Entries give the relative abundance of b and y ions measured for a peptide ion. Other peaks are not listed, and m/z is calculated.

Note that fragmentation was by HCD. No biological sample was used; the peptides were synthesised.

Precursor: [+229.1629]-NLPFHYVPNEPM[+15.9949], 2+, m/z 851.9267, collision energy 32
166.053; 18 [y1]
263.106; 100 [y2]
344.213; 10 [b1]
392.149; 2 [y3]
457.297; 27 [b2]
501.274; 17 [b6²⁺]
506.192; 1 [y4]
550.808; 7 [b7²⁺]
554.350; 2 [b3]
603.244; 29 [y5]
656.356; 1 [b9²⁺]
701.418; 18 [b4]
702.313; 2 [y6]
720.877; 2 [b10²⁺]
838.477; 25 [b5]
1001.541; 26 [b6]
1100.609; 19 [b7]
1440.747; 2 [b10]

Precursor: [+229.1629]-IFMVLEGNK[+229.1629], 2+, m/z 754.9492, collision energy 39
343.254; 100 [b1]
376.276; 30 [y1]
490.323; 81 [b2]
547.340; 69 [y3]
621.363; 72 [b3]
676.383; 38 [y4]
720.432; 48 [b4]
789.467; 46 [y5]
833.516; 22 [b5]
888.535; 21 [y6]
962.558; 15 [b6]
1019.576; 16 [y7]
1133.623; 2 [b8]
1166.644; 21 [y8]

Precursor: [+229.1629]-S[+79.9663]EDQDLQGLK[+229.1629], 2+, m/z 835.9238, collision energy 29
376.276; 100 [y1]
397.169; 21 [b1]
489.360; 20 [y2]
526.211; 7 [b2]
546.381; 73 [y3]
641.238; 36 [b3]
674.440; 31 [y4]
769.297; 5 [b4]
884.324; 31 [b5]
902.551; 18 [y6]
997.408; 9 [b6]
1030.609; 41 [y7]
1125.466; 8 [b7]
1145.636; 15 [y8]
1274.679; 14 [y9]
1295.572; 5 [b9]

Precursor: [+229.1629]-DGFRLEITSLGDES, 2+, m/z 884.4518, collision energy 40
106.050; 12 [y1]
235.092; 6 [y2]
345.197; 46 [b1]
402.219; 10 [b2]
530.803; 16 [b7²⁺]
549.287; 17 [b3]
581.327; 22 [b8²⁺]
624.843; 40 [b9²⁺]
681.385; 15 [b10²⁺]
705.388; 9 [b4]
709.896; 22 [b11²⁺]
767.409; 100 [b12²⁺]
818.472; 6 [b5]
831.930; 7 [b13²⁺]
947.515; 17 [b6]
1248.679; 7 [b9]
1423.706; 12 [y13]

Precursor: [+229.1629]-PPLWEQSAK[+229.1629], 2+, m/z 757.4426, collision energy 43
327.223; 19 [b1]
376.276; 100 [y1]
424.276; 11 [b2]
447.313; 40 [y2]
534.345; 37 [y3]
537.360; 64 [b3]
662.403; 29 [y4]
723.439; 25 [b4]
791.446; 21 [y5]
852.482; 23 [b5]
977.525; 20 [y6]
1187.662; 12 [y8]

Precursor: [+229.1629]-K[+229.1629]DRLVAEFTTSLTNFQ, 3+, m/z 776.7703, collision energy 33
147.076; 64 [y1]
294.145; 59 [y2]
351.731; 5 [b2²⁺]
408.188; 6 [y3]
509.235; 5 [y4]
535.858; 3 [b5²⁺]
571.377; 3 [b6²⁺]
635.898; 20 [b7²⁺]
702.455; 7 [b2]
709.432; 23 [b8²⁺]
759.956; 30 [b9²⁺]
810.480; 35 [b10²⁺]
853.996; 88 [b11²⁺]
910.538; 49 [b12²⁺]
961.062; 42 [b13²⁺]
1018.083; 100 [b14²⁺]
1091.617; 10 [b15²⁺]

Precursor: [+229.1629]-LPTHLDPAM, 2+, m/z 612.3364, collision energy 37
150.058; 3 [y1]
221.095; 7 [y2]
318.148; 27 [y3]
339.710; 39 [b4²⁺]
343.254; 29 [b1]
396.252; 7 [b5²⁺]
433.175; 6 [y4]
440.307; 4 [b2]
453.766; 100 [b6²⁺]
502.292; 5 [b7²⁺]
537.811; 3 [b8²⁺]
541.355; 56 [b3]
546.259; 1 [y5]
678.414; 27 [b4]
791.498; 6 [b5]
906.525; 24 [b6]

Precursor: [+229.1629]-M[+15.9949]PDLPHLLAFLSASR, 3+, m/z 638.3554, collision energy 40
175.119; 18 [y1]
262.151; 3 [y2]
333.188; 5 [y3]
377.206; 19 [b1]
420.220; 12 [y4]
468.744; 33 [b6²⁺]
525.286; 77 [b7²⁺]
533.304; 14 [y5]
557.822; 2 [y10²⁺]
581.828; 3 [b8²⁺]
589.285; 60 [b3]
606.348; 2 [y11²⁺]
617.347; 2 [b9²⁺]
680.373; 26 [y6]
702.369; 100 [b4]
751.410; 53 [y7]
799.422; 5 [b5]
864.494; 69 [y8]
936.481; 2 [b6]
977.578; 43 [y9]
1114.637; 13 [y10]
1211.690; 5 [y11]

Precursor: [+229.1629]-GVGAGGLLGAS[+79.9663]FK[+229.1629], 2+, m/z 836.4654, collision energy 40
287.192; 36 [b1]
376.276; 100 [y1]
386.260; 20 [b2]
443.282; 20 [b3]
514.319; 14 [b4]
523.344; 16 [y2]
571.340; 13 [b5]
628.362; 37 [b6]
741.446; 33 [b7]
854.530; 20 [b8]
911.551; 10 [b9]
982.588; 9 [b10]

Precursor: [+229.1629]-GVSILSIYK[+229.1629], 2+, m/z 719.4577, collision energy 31
287.192; 23 [b1]
376.276; 54 [y1]
386.260; 64 [b2]
473.292; 41 [b3]
539.339; 79 [y2]
586.376; 71 [b4]
652.423; 33 [y3]
699.460; 82 [b5]
739.455; 100 [y4]
786.492; 45 [b6]
852.539; 80 [y5]
899.576; 40 [b7]
965.623; 19 [y6]
1052.655; 62 [y7]
1062.640; 31 [b8]
1151.724; 11 [y8]

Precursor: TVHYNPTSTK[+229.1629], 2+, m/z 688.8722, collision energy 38
338.182; 84 [b3]
376.276; 18 [y1]
381.732; 4 [y5²⁺]
477.323; 11 [y2]
501.246; 14 [b4]
564.355; 19 [y3]
588.814; 20 [y8²⁺]
615.289; 10 [b5]
665.403; 9 [y4]
762.456; 100 [y5]
876.499; 45 [y6]
1039.562; 28 [y7]